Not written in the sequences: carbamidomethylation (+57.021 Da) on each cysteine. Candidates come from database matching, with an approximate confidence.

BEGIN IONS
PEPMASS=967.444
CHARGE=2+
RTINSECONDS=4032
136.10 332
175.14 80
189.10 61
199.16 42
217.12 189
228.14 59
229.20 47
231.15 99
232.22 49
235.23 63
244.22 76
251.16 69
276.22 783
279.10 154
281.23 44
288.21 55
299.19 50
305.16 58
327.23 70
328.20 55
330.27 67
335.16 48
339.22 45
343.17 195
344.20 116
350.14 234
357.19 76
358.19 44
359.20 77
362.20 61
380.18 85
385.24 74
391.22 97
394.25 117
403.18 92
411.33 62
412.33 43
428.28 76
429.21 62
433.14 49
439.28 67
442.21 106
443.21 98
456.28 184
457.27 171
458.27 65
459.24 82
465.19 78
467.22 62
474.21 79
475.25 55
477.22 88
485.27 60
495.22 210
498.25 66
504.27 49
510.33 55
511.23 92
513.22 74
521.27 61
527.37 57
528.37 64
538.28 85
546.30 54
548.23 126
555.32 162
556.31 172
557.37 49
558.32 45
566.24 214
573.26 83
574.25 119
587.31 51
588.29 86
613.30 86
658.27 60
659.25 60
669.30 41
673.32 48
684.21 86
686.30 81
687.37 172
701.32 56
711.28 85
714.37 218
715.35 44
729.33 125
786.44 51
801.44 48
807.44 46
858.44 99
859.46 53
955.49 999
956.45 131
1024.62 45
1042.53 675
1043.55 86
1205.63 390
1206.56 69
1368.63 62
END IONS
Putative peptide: TDYDAYYSPGSPLIDTR - firm
Chemical formula: C86H124N20O31
Explained intensity: 51%
Fragment assignments:
* 136.10 = imm. Y
* 175.14 = y1
* 189.10 = a2
* 199.16 = b2-H2O
* 217.12 = b2
* 276.22 = y2
* 362.20 = b3-H2O
* 380.18 = b3
* 391.22 = y3
* 467.22 = a4
* 477.22 = b4-H2O
* 495.22 = b4
* 504.27 = y4
* 538.28 = a5
* 548.23 = b5-H2O
* 566.24 = b5
* 701.32 = a6
* 711.28 = b6-H2O
* 714.37 = y6
* 715.35 = y6 isotope
* 729.33 = b6
* 801.44 = y7
* 858.44 = y8
* 955.49 = y9
* 956.45 = y9 isotope
* 1024.62 = y10-H2O
* 1042.53 = y10
* 1043.55 = y10 isotope
* 1205.63 = y11
* 1206.56 = y11 isotope
* 1368.63 = y12

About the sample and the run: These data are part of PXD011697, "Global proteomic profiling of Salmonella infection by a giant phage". Taxon: Salmonella phage SPN3US. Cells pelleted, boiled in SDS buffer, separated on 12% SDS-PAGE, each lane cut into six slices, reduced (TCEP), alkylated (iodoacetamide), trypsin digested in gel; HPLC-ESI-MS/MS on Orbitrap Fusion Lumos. The sample: material: cells; medium: M9CA medium with glucose. Enzymatic digestion was performed using trypsin. Mass spectrometer: Orbitrap Fusion Lumos. Expect fragment mass errors of up to 0.5 m/z.